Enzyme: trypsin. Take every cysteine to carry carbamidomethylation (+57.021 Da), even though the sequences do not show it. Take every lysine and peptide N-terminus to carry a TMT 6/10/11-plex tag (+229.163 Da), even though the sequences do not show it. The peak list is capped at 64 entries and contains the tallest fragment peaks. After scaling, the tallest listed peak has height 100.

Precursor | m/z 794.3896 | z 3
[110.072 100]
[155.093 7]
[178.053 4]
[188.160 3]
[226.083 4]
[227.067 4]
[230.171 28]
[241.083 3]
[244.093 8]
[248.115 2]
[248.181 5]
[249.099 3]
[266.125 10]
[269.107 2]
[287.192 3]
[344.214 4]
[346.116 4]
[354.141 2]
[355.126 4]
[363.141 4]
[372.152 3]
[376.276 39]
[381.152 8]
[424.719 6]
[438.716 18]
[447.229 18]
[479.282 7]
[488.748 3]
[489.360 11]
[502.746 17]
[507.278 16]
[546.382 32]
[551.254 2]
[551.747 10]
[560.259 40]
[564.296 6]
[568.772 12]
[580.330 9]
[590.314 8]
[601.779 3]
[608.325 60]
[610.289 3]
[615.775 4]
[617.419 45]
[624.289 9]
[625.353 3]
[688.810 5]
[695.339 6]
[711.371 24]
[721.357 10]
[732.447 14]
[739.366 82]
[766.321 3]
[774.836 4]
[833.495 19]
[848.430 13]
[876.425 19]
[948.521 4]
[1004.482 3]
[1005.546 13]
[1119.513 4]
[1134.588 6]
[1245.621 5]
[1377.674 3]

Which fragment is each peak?
110.072 → immonium H
230.171 → intact tag
244.093 → QD internal
266.125 → HQ internal
269.107 → MH internal
287.192 → b1
344.214 → b2
372.152 → QDQ internal
376.276 → y1
381.152 → HQD internal
438.716 → b6(2+)
479.282 → a3
489.360 → y2
502.746 → b7(2+)
507.278 → b3
546.382 → y3
551.254 → b8-H2O(2+)
551.747 → b8-NH3(2+)
560.259 → b8(2+)
580.330 → a4
590.314 → b4-H2O
608.325 → b4
615.775 → b9-NH3(2+)
617.419 → y4
624.289 → b9(2+)
688.810 → b10(2+)
711.371 → a5
721.357 → b5-H2O
732.447 → y5
739.366 → b5
766.321 → b12-NH3(2+)
774.836 → b12(2+)
833.495 → y6
848.430 → a6
876.425 → b6
948.521 → y7
1004.482 → b7
1005.546 → y8
1119.513 → b8
1134.588 → y9
1245.621 → y10-NH3
1377.674 → y11

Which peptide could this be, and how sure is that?
GGYTMHQDQEGDTDAGLK
Conf.: 99%

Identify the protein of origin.
Microtubule-associated protein tau (MAPT, P10636), residues 27 to 44.

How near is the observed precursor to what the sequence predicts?
The calculated m/z equals 794.3863; accordingly, the error equals +4.1 ppm.